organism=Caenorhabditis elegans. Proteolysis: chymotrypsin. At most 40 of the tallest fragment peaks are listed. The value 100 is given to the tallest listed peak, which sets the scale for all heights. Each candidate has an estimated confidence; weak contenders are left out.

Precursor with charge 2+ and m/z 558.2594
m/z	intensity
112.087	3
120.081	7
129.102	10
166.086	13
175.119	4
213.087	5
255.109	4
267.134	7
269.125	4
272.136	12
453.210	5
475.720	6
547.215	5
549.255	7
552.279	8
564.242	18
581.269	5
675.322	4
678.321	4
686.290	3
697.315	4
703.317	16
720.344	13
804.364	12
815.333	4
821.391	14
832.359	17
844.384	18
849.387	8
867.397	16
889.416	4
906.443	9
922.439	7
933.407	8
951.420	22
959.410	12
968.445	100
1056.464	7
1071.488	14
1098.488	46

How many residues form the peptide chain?
8 residues long.

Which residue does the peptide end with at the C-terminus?
F, that is, phenylalanine.

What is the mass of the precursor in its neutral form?
1114.504 Da, calculated as (m/z − 1.00728) × 2.

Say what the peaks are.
{"immonium R-NH3": 112.087, "immonium F": 120.081, "y1": 166.086, "b2-NH3": 255.109, "y2": 267.134, "b2": 272.136, "b7++": 475.720, "b4-NH3": 547.215, "prec-H2O++": 549.255, "y4": 552.279, "b4": 564.242, "b5-NH3": 703.317, "b5": 720.344, "a6": 821.391, "b6-NH3": 832.359, "y6": 844.384, "b6": 849.387, "b7-NH3": 933.407, "y7": 959.410}

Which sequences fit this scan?
RDYERETF [0.99]

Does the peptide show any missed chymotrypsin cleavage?
1 missed: after Y3.

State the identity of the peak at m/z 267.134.
m/z 267.134 represents y2, namely the last 2 residues (TF), charge 1+.

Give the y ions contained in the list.
y1, y2, y4, y6 and y7.

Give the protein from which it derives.
T-complex protein 1 subunit epsilon (cct-5, P47209), residues 277 to 284.